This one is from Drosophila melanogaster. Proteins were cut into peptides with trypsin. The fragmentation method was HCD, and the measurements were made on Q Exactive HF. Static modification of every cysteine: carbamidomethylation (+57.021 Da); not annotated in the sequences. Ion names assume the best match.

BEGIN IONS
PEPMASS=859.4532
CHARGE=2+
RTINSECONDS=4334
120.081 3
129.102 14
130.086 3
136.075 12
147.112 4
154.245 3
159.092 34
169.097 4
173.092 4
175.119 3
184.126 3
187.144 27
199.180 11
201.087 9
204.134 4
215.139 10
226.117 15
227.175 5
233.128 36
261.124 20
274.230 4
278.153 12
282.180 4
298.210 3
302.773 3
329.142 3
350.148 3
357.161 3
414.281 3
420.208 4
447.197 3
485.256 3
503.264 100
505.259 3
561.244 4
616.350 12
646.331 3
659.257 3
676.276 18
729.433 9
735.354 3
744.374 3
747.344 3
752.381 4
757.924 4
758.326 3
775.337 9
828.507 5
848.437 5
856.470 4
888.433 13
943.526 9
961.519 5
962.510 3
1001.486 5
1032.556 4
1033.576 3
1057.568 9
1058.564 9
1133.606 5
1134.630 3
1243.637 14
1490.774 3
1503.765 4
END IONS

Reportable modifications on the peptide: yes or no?
No, there is none to report.

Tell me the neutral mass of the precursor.
1716.892 Da, i.e. (m/z − 1.00728) × 2.

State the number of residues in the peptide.
The peptide is 14 residues long.

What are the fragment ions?
147.112 [y1 +K], 278.153 [y2 +M], 503.264 [y4 +PQ], 616.350 [y5 +I], 729.433 [y6 +I], 828.507 [y7 +V], 943.526 [y8 +D], 1057.568 [y9 +N], 1243.637 [y10 +W], 1503.765 [y12 +PY], 752.381 [y12(2+)], 215.139 [b2 +TL], 129.102 [y1-H2O], 130.086 [y1-NH3], 261.124 [y2-NH3], 485.256 [y4-H2O], 187.144 [a2], 199.180 [int. II-CO], 226.117 [int. PQ], 227.175 [int. II], 350.148 [int. YW], 357.161 [int. PQM], 561.244 [int. PYWN], 676.276 [int. PYWND], 775.337 [int. PYWNDV], 136.075 [Imm-Y], 159.092 [Imm-W], 1058.564 [y9 13C]

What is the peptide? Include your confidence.
TLPYWNDVIIPQMK [near certain]

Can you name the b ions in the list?
b2.

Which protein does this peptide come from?
Phosphoglycerate mutase (Pglym78, A5XD83), residues 165 to 178; number of other genes with the same peptide: 1.